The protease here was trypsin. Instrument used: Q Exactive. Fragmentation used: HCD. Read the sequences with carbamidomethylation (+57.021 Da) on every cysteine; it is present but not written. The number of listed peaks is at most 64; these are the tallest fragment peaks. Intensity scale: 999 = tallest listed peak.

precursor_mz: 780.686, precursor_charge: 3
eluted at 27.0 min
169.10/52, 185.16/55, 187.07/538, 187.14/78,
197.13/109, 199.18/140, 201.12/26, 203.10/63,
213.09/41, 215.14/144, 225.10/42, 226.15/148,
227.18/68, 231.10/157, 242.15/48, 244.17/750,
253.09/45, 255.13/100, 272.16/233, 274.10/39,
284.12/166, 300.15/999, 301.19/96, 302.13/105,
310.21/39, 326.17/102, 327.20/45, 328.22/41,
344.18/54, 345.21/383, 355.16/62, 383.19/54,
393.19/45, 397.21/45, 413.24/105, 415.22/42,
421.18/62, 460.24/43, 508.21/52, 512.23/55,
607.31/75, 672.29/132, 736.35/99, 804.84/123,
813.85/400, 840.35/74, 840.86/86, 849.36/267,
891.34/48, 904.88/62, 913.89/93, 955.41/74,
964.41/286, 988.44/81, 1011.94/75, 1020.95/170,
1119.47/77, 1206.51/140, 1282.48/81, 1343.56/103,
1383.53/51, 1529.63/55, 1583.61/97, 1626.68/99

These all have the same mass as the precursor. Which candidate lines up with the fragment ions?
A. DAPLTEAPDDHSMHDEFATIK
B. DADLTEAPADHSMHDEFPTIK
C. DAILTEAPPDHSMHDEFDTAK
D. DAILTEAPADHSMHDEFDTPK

Candidate D.

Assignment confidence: secure, 99%
Ions assigned: b3 300.15 | y2 244.17 | b2 187.07 | y14^2+ 813.85 | y3 345.21 | y17^2+ 964.41 | y15^2+ 849.36 | a3 272.16 | y18^2+ 1020.95 | internal PAD 284.12 | internal TE 231.10 | y2-H2O 226.15 | internal LT 215.14 | internal IL-CO 199.18 | y10 1206.51 | y11^2+ 672.29 | y14-H2O^2+ 804.84 | internal LT-H2O 197.13 | internal TEA 302.13 | b4 413.24 | y11 1343.56 | internal LTE-H2O 326.17 | y14 1626.68 | y6 736.35 | y16^2+ 913.89 | y15-H2O^2+ isotope 840.86 | y8 988.44 | internal LT-CO 187.14 | y9 1119.47 | y5 607.31 | y18-H2O^2+ 1011.94 | y15-H2O^2+ 840.35 | y17-H2O^2+ 955.41 | internal IL 227.18 | internal TE-CO 203.10 | internal APAD 355.16 | internal PADH 421.18 | y16-H2O^2+ 904.88 | y13 1529.63 | internal LTE 344.18 | internal AP 169.10 | internal PADHS 508.21 | y3-H2O 327.20 | internal DH 253.09 | y4 460.24 | internal HS 225.10 | internal LTEA 415.22 | internal ILT 328.22 | internal TE-H2O 213.09 | internal ILT-H2O 310.21